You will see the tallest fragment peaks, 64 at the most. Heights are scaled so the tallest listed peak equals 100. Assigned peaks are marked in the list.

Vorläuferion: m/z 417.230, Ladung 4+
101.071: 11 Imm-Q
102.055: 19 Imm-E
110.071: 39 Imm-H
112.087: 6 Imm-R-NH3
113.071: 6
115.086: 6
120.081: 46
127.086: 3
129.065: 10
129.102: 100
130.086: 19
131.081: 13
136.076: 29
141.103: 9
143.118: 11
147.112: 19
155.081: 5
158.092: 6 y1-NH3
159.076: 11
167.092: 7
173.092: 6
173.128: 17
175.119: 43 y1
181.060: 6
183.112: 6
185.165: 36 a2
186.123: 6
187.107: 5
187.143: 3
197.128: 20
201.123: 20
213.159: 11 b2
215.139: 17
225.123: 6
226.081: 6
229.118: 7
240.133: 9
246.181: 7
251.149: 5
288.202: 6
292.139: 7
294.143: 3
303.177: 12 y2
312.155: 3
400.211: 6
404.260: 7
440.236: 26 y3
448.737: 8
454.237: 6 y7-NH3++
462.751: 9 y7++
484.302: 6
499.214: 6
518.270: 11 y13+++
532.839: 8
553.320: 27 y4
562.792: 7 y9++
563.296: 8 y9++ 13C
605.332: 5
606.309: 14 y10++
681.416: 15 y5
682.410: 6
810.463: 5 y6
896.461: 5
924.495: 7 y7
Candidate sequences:
  LVELSAENEKLHQR (0.99)
PTMs: none; Chemical formula: C71H120N22O24

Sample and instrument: Sample from Homo sapiens. Experimental condition: strain: HUVEC (primary human umbilical vein endothelial cells); material: endothelial cells; treatment: interleukin 1-beta; extract: nuclear protein fraction; method: label-free DDA, Q Exactive. The enzyme used for digestion was trypsin. Fragmentation mode: HCD.